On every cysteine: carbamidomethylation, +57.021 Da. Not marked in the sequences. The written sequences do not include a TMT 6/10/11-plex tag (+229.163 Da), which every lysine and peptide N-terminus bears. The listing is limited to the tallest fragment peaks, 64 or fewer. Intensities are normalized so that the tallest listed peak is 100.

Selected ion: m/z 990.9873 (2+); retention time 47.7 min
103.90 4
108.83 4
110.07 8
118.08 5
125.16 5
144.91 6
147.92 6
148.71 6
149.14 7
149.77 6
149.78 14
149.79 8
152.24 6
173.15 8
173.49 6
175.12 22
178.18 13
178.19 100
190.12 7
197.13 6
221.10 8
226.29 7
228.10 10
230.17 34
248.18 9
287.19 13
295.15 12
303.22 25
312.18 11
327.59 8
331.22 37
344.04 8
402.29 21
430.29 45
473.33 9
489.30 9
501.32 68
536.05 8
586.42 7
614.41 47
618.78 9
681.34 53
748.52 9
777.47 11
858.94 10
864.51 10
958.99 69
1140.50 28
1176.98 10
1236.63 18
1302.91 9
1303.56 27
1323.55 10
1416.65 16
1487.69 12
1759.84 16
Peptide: TVAIYSEQDTGQM[Oxidation]HR
Conf.: firm
Elemental formula: C80[13C]4H134N23[15N]O29S
Explained intensity: 62%
Bonds covered: 9 of 14
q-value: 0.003
Protein: Pyruvate carboxylase, mitochondrial (PC, P11498)
Protein positions: 63-77
Organism: Homo sapiens
Measured neutral mass: 1979.960 Da
Explained peaks: y1 +R 175.12; y2 +H 312.18; b1 +T 331.22; b2 +V 430.29; b3 +A 501.32; b4 +I 614.41; b5 +Y 777.47; b6 +S 864.51; b9 +EQD 1236.63; y2-NH3 295.15; y6-CH4SO 681.34; y10-CH4SO 1140.50; y11-CH4SO 1303.56; y12-CH4SO 1416.65; y13-CH4SO 1487.69; a1 303.22; a2 402.29; a3 473.33; a4 586.42; prec-CH4SO^2+ 958.99; Imm-H 110.07; intact tag 230.17

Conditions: Organism(s): Homo sapiens. Protease: trypsin. Mass spectrometer Q Exactive, fragmentation HCD.